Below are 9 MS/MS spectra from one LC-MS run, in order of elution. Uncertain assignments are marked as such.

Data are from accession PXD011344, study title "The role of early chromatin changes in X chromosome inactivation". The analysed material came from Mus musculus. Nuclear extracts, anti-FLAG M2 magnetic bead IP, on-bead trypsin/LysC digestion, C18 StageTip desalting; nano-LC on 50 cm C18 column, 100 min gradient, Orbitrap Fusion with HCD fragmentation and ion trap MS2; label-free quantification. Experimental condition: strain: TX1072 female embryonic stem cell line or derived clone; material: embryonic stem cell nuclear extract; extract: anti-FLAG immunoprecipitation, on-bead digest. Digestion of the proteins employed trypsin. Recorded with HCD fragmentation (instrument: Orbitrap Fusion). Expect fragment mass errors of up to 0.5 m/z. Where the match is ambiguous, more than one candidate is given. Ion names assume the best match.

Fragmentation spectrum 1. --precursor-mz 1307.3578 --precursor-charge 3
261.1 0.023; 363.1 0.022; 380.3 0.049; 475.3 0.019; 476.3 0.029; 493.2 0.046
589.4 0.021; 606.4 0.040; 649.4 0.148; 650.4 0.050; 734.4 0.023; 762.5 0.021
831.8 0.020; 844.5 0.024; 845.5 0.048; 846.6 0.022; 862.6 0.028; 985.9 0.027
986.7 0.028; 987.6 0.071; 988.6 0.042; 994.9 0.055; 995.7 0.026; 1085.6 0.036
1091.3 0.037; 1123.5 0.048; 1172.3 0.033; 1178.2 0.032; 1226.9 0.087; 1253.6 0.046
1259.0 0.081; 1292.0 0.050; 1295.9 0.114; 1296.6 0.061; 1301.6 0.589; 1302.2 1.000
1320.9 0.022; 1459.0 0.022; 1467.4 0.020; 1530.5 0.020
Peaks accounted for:
- precursor-H2O^3, 1301.6
- y5, 649.4
- y32^3, 1226.9
- b33^3 or y33-H2O^3, 1259.0
- y8, 987.6
- y5 isotope, 650.4
- b3, 380.3
- b7-NH3, 845.5
- b4, 493.2
- y8 isotope, 988.6
- b5, 606.4
- b21^2, 1172.3
- b4-NH3, 476.3
- b7, 862.6
- b7-H2O, 844.5
- b6, 734.4
- b3-NH3, 363.1
- b7-NH3 isotope, 846.6
- b5-NH3, 589.4
- y6, 762.5
- b26^2, 1467.4
- b4-H2O, 475.3
Leading candidate: QNHILKQPALGHPGQ[Deamidated]RPDKEPNLAYEPQLPYIEK 30% / QNHILKQPALGHPGQRPDKEPNLAYEPQLPYIEK via the M+1 peak 30% / QNHILKQPALGHPGQRPDKEPN[Deamidated]LAYEPQLPYIEK 10% / QNHILKQPALGHPGQRPDKEPNLAYEPQ[Deamidated]LPYIEK 5% / other 25%

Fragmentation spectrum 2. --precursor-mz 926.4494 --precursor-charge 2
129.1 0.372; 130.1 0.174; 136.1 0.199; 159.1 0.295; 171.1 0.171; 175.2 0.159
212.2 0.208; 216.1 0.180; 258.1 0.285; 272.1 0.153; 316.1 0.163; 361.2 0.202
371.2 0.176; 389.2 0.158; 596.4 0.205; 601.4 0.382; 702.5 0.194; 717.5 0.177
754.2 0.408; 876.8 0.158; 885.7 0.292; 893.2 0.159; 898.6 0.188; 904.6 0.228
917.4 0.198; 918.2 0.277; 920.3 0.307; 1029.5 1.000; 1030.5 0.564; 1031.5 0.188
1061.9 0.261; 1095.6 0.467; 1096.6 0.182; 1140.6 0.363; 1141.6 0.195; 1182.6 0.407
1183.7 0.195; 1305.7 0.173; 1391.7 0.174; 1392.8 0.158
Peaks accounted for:
- y9, 1029.5
- y9 isotope, 1030.5
- y5, 601.4
- y1-H2O, 129.1
- y10-NH3, 1140.6
- b3, 258.1
- a4, 361.2
- y10-NH3 isotope, 1141.6
- y6, 702.5
- b4-H2O or y3-H2O, 371.2
- y12, 1391.7
- b2, 171.1
- y12 isotope, 1392.8
- b4 or y3, 389.2
- y16^2, 876.8
Leading candidate: VASMASFQPTETPDLEK via the M+1 peak 99%
Molecular formula: C80H127N19O29S; Monoisotopic mass: 1849.8768 Da; Cleavages seen: 7 of 16

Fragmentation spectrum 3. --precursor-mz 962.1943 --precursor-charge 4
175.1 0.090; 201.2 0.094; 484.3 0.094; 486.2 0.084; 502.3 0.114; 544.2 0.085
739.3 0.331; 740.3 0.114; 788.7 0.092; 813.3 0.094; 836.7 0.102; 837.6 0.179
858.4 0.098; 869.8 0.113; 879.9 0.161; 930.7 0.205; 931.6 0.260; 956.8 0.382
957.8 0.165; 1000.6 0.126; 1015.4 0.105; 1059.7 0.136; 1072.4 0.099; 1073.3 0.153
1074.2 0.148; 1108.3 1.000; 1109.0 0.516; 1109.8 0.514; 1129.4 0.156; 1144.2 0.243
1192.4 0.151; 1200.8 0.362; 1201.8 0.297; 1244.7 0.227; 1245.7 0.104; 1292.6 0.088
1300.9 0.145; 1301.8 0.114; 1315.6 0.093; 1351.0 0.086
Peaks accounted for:
- y19^2, 1108.3
- y10 or y21^2, 1200.8
- y19^3, 739.3
- y23^2, 1300.9
- y18^2, 1059.7
- b5, 502.3
- y7, 858.4
- b5-H2O, 484.3
- b2, 201.2
- y11, 1315.6
- y1, 175.1
- y4, 486.2
Leading candidate: LSATEPSDEDTVSLNAPMSNIVEEDQTIKEDACHR via the M+1 peak 75% / LSATEPSDEDTVSLNAPMSNIVEEDQ[Deamidated]TIKEDACHR 10% / LSATEPSDEDTVSLNAPMSN[Deamidated]IVEEDQTIKEDACHR 5%
A deamidated peptide is hard to tell from a heavier isotope of the unmodified one.

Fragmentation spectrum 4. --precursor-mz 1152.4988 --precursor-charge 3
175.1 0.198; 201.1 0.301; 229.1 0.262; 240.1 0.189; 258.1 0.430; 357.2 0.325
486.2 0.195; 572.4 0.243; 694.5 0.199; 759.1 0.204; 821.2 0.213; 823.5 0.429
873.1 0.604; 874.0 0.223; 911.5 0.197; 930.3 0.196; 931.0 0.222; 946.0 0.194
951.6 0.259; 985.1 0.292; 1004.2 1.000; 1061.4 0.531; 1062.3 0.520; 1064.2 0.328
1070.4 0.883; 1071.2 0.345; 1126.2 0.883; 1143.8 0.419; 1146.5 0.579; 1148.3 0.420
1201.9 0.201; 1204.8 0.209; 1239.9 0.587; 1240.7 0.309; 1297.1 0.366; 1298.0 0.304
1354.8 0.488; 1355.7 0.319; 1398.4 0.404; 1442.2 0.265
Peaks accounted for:
- y16^2, 1004.2
- y18^2, 1126.2
- y14^2, 873.1
- y20^2, 1239.9
- precursor-H2O^3, 1146.5
- y17^2, 1061.4
- y22^2, 1354.8
- y13^2, 823.5
- y9, 1143.8
- y23^2, 1398.4
- b3, 357.2
- a2, 201.1
- y25-H2O^3 or y25-NH3^3, 985.1
- y24^2, 1442.2
- b2, 229.1
- y9^2, 572.4
- y20-H2O^3, 821.2
- y12^2, 759.1
- y11^2, 694.5
- y1, 175.1
- y15^2, 930.3
- b4, 486.2
Leading candidate: VEQESSSDDN[Deamidated]LEDFDVEEEDEEALIEQRR 40% / VEQESSSDDNLEDFDVEEEDEEALIEQRR via the M+1 peak 35% / other 25%
A deamidated peptide is hard to tell from a heavier isotope of the unmodified one.

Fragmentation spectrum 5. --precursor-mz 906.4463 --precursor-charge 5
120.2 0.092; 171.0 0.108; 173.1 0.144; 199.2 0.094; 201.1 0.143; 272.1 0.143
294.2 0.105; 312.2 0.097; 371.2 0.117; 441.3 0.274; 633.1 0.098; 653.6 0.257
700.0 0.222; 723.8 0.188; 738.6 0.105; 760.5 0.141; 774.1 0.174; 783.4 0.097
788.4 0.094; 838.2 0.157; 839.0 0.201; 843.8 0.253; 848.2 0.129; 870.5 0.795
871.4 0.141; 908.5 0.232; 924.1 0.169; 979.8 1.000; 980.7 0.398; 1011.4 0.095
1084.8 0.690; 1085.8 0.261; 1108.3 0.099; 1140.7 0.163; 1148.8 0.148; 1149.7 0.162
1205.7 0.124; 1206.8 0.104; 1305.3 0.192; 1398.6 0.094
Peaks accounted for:
- y23^3, 870.5
- y19^2, 1084.8
- y24^3, 908.5
- y23^2, 1305.3
- y20-H2O^2, 1140.7
- y20^2, 1149.7
- y22^3, 838.2
- b10, 1148.8
- a2, 173.1
- y2, 272.1
- b2, 201.1
- b11, 1205.7
- b11 isotope, 1206.8
- imm(F), 120.2
Leading candidate: SLFGEDEKELGEETEIIPTLEPLPPHEVPGHQSVFMN[Deamidated]EPR 60% / SLFGEDEKELGEETEIIPTLEPLPPHEVPGHQSVFMNEPR via the M+1 peak 20% / other 20%

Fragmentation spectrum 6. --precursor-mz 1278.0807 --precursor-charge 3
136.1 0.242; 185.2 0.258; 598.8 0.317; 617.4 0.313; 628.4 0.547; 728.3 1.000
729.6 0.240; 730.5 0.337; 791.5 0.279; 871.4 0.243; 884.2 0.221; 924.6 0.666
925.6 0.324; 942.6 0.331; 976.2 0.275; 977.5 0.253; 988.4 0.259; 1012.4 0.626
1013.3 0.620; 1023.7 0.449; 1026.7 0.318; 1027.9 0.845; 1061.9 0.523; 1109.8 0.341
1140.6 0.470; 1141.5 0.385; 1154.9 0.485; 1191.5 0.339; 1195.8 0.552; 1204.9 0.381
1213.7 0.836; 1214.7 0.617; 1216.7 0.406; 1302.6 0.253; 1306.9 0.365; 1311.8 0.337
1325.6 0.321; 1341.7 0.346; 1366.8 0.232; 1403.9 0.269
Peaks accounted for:
- b9-H2O, 924.6
- b23^2, 1216.7
- b7, 730.5
- b13, 1311.8
- b9, 942.6
- y26^2, 1325.6
- b6, 617.4
- y26^3, 884.2
Leading candidate: ASTMLLLLVAVAQTLIEIRAAPRPAPLPARSPAGGPGR 35% / other 65%

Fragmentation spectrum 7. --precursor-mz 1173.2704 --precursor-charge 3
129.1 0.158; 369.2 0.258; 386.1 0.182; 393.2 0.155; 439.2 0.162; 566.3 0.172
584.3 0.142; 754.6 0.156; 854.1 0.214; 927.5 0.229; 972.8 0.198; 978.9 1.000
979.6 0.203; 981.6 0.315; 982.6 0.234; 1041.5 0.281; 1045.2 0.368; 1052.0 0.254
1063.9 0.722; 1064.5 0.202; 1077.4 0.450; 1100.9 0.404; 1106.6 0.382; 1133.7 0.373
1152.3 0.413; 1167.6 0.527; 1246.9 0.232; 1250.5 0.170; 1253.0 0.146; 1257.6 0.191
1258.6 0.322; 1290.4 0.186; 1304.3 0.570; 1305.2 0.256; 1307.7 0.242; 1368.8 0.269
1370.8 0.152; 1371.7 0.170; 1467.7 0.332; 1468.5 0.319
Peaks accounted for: nothing assigned
Leading candidate: unidentified

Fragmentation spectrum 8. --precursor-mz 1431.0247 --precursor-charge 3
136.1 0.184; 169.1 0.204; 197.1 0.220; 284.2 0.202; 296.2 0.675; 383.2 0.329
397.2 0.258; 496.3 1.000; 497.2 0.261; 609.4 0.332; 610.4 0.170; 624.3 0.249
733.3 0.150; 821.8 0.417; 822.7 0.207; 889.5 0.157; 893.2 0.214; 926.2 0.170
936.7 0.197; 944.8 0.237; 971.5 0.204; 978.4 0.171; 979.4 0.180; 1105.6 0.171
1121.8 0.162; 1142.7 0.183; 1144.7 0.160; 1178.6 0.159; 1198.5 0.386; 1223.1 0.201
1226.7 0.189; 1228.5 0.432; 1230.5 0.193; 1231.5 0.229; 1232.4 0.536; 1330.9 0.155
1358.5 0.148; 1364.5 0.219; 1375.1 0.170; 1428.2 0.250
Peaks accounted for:
- b5, 496.3
- b6, 609.4
- b5 isotope, 497.2
- b4, 397.2
- y6, 624.3
- y16^2, 893.2
- y9, 971.5
- y17^2, 936.7
- y23^2, 1226.7
- imm(Y), 136.1
- y21^2, 1142.7
- b6 isotope, 610.4
- b11, 1121.8
- b22-H2O^2, 1144.7
Leading candidate: ISPVVIPAQCLEEQECVPAIGELSPEGQEWSPYSPGHASR via the M+1 peak 90%
Molecular formula: C188H289N49O62S2; Monoisotopic mass: 4289.0409 Da; Cleavages seen: 10 of 39

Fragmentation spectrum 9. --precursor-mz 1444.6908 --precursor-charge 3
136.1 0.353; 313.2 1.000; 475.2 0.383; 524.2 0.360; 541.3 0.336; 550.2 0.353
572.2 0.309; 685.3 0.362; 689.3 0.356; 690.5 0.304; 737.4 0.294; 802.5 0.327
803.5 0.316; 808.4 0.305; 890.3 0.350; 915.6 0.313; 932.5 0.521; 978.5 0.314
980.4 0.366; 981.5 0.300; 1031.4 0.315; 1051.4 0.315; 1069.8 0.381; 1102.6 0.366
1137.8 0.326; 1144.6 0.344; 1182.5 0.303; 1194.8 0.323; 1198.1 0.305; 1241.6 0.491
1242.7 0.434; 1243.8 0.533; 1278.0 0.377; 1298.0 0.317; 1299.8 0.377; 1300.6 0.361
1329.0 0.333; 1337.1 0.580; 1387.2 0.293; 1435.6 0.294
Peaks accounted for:
- b3, 313.2
- y24^2, 1337.1
- b8, 932.5
- y11, 1241.6
- y11 isotope, 1242.7
- b5-NH3, 524.2
- y5, 550.2
- imm(Y), 136.1
- y10 or b10, 1144.6
- b5, 541.3
- b9, 1031.4
- y22^2, 1198.1
- y13, 1435.6
Leading candidate: QALVEFEDVLGACNAVN[Deamidated]YAADNQIYIAGHPAFVNYSTSQK 40% / QALVEFEDVLGACNAVNYAADN[Deamidated]QIYIAGHPAFVNYSTSQK 15% / QALVEFEDVLGACN[Deamidated]AVNYAADNQIYIAGHPAFVNYSTSQK 15% / QALVEFEDVLGACNAVNYAADNQ[Deamidated]IYIAGHPAFVNYSTSQK 10% / other 20%
The site of the modification is ambiguous.